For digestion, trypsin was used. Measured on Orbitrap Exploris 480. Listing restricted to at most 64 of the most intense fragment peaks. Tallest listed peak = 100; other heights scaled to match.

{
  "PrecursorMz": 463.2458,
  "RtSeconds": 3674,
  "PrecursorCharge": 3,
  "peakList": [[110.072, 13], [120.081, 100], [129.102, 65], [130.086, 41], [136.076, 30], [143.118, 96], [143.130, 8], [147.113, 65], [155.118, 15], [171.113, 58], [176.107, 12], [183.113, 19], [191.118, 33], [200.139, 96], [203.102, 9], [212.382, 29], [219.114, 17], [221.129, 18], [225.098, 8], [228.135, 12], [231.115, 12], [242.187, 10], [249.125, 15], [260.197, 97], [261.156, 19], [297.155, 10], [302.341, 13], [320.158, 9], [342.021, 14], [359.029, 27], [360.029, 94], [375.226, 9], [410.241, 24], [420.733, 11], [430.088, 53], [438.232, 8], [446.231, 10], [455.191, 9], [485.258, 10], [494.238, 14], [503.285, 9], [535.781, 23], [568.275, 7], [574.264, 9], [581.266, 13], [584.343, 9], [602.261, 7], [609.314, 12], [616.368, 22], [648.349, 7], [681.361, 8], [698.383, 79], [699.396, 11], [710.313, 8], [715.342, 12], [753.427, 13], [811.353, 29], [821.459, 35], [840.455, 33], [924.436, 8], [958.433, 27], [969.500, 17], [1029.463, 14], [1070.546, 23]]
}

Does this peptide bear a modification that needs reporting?
Negative.

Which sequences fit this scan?
* VAFTESHLQDIK (confidence 99%)

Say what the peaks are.
110.07	imm. H
120.08	imm. F
129.10	y1-H2O
130.09	y1-NH3
143.12	a2
147.11	y1
171.11	b2
242.19	y2-H2O
260.20	y2
375.23	y3
420.73	y7++
455.19	int TESH
485.26	y8++
494.24	int HLQD
503.29	y4
535.78	y9++
609.31	y10++
616.37	y5
753.43	y6
840.46	y7
969.50	y8
1070.55	y9

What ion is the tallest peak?
m/z 120.081 represents imm. F, namely the immonium ion of phenylalanine.